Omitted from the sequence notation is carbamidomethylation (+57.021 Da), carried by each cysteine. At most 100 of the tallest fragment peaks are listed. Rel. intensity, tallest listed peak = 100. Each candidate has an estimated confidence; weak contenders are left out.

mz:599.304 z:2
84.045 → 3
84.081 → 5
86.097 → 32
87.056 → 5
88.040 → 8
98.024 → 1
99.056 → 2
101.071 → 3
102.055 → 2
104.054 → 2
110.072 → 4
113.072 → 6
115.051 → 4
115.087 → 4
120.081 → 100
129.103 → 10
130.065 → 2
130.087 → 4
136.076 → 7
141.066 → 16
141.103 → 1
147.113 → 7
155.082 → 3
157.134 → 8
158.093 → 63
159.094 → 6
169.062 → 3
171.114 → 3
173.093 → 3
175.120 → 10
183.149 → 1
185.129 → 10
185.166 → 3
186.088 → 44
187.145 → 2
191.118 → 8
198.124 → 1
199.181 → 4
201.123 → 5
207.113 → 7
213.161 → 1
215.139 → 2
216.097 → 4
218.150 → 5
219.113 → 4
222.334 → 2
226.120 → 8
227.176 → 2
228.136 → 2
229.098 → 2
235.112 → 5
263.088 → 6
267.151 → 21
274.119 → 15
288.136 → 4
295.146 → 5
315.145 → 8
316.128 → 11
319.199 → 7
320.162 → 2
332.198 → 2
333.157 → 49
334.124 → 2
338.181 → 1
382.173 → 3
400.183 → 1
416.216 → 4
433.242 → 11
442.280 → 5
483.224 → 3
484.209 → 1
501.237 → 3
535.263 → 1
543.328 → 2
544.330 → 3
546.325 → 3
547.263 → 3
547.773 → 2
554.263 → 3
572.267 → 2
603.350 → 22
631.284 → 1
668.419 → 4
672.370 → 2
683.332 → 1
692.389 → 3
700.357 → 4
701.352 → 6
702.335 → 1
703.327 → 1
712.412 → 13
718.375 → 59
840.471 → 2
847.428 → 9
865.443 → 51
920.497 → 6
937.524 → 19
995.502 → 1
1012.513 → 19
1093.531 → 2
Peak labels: 147.11 y1 +K | 218.15 y2 +A | 319.20 y3 +T | 433.24 y4 +N | 546.33 y5 +L | 603.35 y6 +G | 718.38 y7 +N[+0.9840] | 865.44 y8 +F | 1012.51 y9 +F | 186.09 b2 +NA | 333.16 b3 +F | 129.10 y1-H2O | 130.09 y1-NH3 | 201.12 y2-NH3 | 416.22 y4-NH3 | 701.35 y7-NH3 | 847.43 y8-H2O | 169.06 b2-NH3 | 315.15 b3-H2O | 316.13 b3-NH3 | 87.06 a1 | 158.09 a2 | 155.08 int TA-H2O | 171.11 int GL | 173.09 int TA | 191.12 int AF-CO | 216.10 int NT | 219.11 int AF | 228.14 int LN | 267.15 int FF-CO | 295.15 int FF | 400.18 int N[+0.9840]GLN | 84.08 imm K-NH3 | 86.10 imm L/I | 120.08 imm F
Potential peptides:
1. NAFFN[+0.9840]GLNTAK (0.99)
Modifications: deamidation on N5 | Calculated monoisotopic mass: 1196.5826 Da | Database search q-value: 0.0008 | Source protein: Glutamate dehydrogenase (SMACR_07546, A0A8S9A0U9) | Position in protein: 405-415 | Species: Sordaria macrospora | Observed mass: 1196.593 Da

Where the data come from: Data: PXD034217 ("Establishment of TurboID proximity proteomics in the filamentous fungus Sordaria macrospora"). The sample is from Sordaria macrospora. Recorded for this sample: material: mycelium; medium: Sordaria Westergaard's medium with 50 nM biotin and 40 mg/L arginine; time: 4 days growth; treatment: biotin boost 10 µM, 30 min; extract: biotin affinity purification (Strep-Tactin). Peptides were produced with trypsin as the protease. The spectra were recorded on Q Exactive HF. These are deconvoluted peaks, so an ion of higher charge, the precursor included, can appear at its 1+ m/z.